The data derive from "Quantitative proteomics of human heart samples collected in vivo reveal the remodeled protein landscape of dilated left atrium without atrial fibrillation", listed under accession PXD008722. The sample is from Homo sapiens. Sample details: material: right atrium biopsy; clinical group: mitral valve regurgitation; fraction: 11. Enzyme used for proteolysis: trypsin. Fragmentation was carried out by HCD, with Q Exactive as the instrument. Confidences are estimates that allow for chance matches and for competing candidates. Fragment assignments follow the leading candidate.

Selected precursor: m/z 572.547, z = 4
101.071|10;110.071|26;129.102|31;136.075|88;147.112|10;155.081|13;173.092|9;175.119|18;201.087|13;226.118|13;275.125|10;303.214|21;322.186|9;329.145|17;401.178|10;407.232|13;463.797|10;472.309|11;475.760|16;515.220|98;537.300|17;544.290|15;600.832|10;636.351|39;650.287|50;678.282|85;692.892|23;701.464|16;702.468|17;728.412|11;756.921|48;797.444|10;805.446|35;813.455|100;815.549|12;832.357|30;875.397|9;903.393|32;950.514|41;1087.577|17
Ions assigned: 175.119 y1 +R | 303.214 y2 +K | 813.455 y7 | 407.232 y7^2 | 950.514 y8 +H | 475.760 y8^2 | 1087.577 y9 +H | 544.290 y9^2 | 600.832 y10^2 +I | 636.351 y11^2 +A | 692.892 y12^2 +I | 728.412 y13^2 +A | 756.921 y14^2 +G | 805.446 y15^2 +P | 537.300 y15^3 | 401.178 b3 +RDQ(+0.98) | 515.220 b4 +N | 678.282 b5 +Y | 832.357 b7 +PG | 903.393 b8 +A | 650.287 a5 | 875.397 a8 | 155.081 internal PG | 173.092 internal AE-CO | 201.087 internal AE | 226.118 internal PGA | 275.125 internal HH | 322.186 internal AIH | 110.071 imm. H | 136.075 imm. Y
Top candidate: RDQ(+0.98)NYPGAIAIHHPNVAEKR, moderate, 80%; RDQN(+0.98)YPGAIAIHHPNVAEKR, very low, 15%
Protein: Protease 1 (P15636)
Location: 342-361